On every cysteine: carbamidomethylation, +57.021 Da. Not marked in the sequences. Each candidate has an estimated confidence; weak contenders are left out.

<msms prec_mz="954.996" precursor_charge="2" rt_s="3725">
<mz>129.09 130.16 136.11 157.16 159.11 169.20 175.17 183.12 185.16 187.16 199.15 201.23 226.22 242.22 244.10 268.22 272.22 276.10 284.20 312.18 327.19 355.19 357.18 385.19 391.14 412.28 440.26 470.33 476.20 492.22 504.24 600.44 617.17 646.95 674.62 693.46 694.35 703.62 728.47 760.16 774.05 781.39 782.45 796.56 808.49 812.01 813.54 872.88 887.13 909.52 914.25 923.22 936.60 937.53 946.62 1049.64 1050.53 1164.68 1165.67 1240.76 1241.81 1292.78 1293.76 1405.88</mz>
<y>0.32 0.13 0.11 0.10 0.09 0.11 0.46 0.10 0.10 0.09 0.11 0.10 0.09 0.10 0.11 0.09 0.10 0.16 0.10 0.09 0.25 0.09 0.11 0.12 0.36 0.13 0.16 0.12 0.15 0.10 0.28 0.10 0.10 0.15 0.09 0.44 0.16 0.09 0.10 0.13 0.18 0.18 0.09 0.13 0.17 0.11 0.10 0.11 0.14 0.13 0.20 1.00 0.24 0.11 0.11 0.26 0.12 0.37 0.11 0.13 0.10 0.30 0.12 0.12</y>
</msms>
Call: M[+15.9949]QDILKDIQDGSFVKR [0.99]
Modified residues: oxidation on M1 | Formula: C82H137N23O27S | Theoretical neutral mass: 1907.9775 Da | Bond coverage: 10 of 15 | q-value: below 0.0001 | Protein: Ketol-acid reductoisomerase (NADP(+)) (ilvC, A0QUX8) | Species: Mycolicibacterium smegmatis | Order taken from the database: M1-Q2, G11-K15
Matched peaks:
y1 175.17
y6 693.46
y7 808.49
y8 936.60
y9 1049.64
y10 1164.68
y11 1292.78
y11(2+) 646.95
y12 1405.88
y12(2+) 703.62
y13(2+) 760.16
b2 276.10
b3 391.14
b4 504.24
y1-H2O 157.16
b6-NH3 728.47
a4 476.20
y6 isotope 694.35
y8 isotope 937.53
y9 isotope 1050.53
y10 isotope 1165.67
y11 isotope 1293.76

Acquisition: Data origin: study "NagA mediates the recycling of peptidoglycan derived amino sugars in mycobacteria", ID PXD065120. The specimen is from Mycolicibacterium smegmatis. Whole-cell proteomics of Mycobacterium smegmatis wild type and a nagA deletion mutant grown in 7H9 medium to mid-exponential phase. The study asks how loss of the GlcNAc-6-P deacetylase NagA changes cell wall related protein abundance. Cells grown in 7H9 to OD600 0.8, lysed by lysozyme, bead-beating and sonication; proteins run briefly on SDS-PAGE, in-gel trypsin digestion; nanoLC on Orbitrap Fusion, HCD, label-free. Conditions of this sample: material: whole cells; medium: Middlebrook 7H9; time: mid-exponential phase (OD600 0.8); genotype: wild type. The proteins were cleaved with trypsin. The instrument was Orbitrap Fusion. Fragment tolerance: 0.5 m/z.